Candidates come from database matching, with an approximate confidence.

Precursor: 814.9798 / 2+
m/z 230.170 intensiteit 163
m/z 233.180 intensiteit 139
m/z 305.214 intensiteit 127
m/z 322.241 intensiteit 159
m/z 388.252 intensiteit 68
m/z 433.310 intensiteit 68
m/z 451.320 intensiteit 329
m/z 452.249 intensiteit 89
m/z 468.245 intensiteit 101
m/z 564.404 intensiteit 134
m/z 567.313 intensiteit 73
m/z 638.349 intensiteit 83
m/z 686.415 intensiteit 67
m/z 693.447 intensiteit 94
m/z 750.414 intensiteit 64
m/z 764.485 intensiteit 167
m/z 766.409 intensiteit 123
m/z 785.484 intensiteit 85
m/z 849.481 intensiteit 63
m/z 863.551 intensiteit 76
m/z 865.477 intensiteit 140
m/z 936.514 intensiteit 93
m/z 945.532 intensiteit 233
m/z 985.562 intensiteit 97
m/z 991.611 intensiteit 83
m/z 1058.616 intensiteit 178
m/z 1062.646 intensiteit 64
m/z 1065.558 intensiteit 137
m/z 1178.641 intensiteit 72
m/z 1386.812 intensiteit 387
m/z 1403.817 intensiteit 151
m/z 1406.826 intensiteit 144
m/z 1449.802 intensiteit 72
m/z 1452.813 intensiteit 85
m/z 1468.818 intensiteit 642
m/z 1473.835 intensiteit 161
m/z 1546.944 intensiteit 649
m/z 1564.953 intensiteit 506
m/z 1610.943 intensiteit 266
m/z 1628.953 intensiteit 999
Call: [+304.2071]-M[+31.9898]VAGAVAELK[+304.2071] (good, 90%)
Modified residues: a TMTpro tag on the N-terminus, dioxidation on M1 and a TMTpro tag on K10
Molecular formula: C59[13C]14H127N13[15N]4O21S
Theoretical neutral mass: 1627.9464 Da
Precursor error: -0.8 ppm
Intensity explained: 40%
Bond coverage: 8 of 9
From protein: Malate dehydrogenase (MDH2, A0A9F2WB68)
Protein positions: 315-324
Organism: Python bivittatus
Order not fixed by the main ion series: G4-A5
Peak annotations: [(305.214, "cleaved tag"), (433.310, "y1-H2O"), (451.320, "y1"), (468.245, "b1"), (564.404, "y2"), (567.313, "b2"), (638.349, "b3"), (693.447, "y3"), (764.485, "y4"), (766.409, "b5"), (863.551, "y5"), (865.477, "b6"), (936.514, "b7"), (991.611, "y7"), (1062.646, "y8"), (1065.558, "b8"), (1178.641, "b9"), (1628.953, "parent")]

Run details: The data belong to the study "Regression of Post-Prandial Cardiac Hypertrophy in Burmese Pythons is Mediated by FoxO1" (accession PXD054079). Material from Python bivittatus was analysed. The sample: material: heart ventricle tissue; mixed: pooled feeding timepoints (TMT multiplex). Digestion protease: trypsin. Analysis was carried out on Q Exactive HF-X. Multiply charged fragments may be listed at their singly charged m/z, since the data were charge-deconvoluted.